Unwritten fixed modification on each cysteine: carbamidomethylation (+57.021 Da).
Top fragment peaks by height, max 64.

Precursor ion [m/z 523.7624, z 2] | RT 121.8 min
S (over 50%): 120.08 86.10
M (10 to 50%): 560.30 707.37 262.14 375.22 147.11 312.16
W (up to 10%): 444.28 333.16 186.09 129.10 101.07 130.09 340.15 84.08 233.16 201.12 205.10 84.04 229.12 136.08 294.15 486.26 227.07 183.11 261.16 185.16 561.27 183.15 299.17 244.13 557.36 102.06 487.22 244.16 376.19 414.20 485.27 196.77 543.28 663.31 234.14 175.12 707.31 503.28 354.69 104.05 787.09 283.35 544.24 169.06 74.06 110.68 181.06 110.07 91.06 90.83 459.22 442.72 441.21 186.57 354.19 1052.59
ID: [-17.0265]-QDIFGQLDK - confident, 99%
Elemental formula: C47H71N11O16
Calculated mass: 1045.5080 Da
Intensity explained: 86%
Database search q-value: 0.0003
Protein: Hydroxyacyl-coenzyme A dehydrogenase, mitochondrial (hadh, A0A8C4ENF5)
Taxon: Dicentrarchus labrax
Observed mass: 1045.510 Da
Order not shown by the fragments: Q1-D2
Assigned peaks: a1 (84.04), imm K-NH3 (84.08), imm L/I (86.10), imm Q (101.07), imm F (120.08), y1-H2O (129.10), y1-NH3 (130.09), y1 (147.11), internal-GQ (186.09), internal-DI-CO (201.12), internal-FG (205.10), b2 (227.07), internal-DI (229.12), internal-IF-CO (233.16), y2-H2O (244.13), internal-IF (261.16), y2 (262.14), internal-GQL (299.17), a3 (312.16), internal-FGQ (333.16), b3 (340.15), y6^2+ (354.19), y3 (375.22), internal-DIF (376.19), internal-GQLD (414.20), a4 (459.22), y4-H2O (485.27), y4-NH3 (486.26), b4 (487.22), y4 (503.28), y5-NH3 (543.28), b5 (544.24), y5 (560.30), y6 (707.37)

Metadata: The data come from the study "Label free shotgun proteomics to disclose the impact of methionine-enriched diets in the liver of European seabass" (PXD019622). This sample is of Dicentrarchus labrax origin. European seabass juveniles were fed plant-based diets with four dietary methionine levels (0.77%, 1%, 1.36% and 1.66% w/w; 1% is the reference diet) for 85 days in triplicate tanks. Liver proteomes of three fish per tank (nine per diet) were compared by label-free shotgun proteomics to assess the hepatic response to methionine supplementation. The sample: material: liver; time: 85 days of feeding. Digested with trypsin. Source instrument: Q Exactive.